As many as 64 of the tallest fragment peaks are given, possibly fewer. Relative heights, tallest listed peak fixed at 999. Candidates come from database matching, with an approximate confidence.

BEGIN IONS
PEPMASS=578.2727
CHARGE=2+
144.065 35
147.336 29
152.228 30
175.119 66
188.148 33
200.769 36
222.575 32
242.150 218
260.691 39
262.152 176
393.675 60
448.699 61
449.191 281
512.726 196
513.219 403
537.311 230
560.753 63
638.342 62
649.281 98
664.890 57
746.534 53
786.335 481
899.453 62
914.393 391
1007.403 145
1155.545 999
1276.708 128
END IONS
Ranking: {"LQQHEEESR": 0.99}
Calculated mass: 1154.5316 Da | Precursor mass error: -0.7 ppm | Bonds covered: 5 of 8 | Organism: Homo sapiens | Precursor neutral mass: 1154.531 Da | Specificity: one end was not made by the enzyme
Fragment matches: 175.119 = y1, 242.150 = b2, 262.152 = y2, 393.675 = y6(2+), 448.699 = y7-18(2+), 449.191 = y7-17(2+), 512.726 = y8-18(2+), 513.219 = y8-17(2+), 649.281 = y5, 786.335 = y6, 914.393 = y7, 1155.545 = precursor

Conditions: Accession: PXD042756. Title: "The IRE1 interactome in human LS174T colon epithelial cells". The material is from Homo sapiens. The sample: strain: LS174T; material: colon epithelial cell line. The digesting enzyme was trypsin. MS/MS acquired on Q Exactive. Processing: isotope clusters collapsed and converted to charge 1; other peaks left as measured.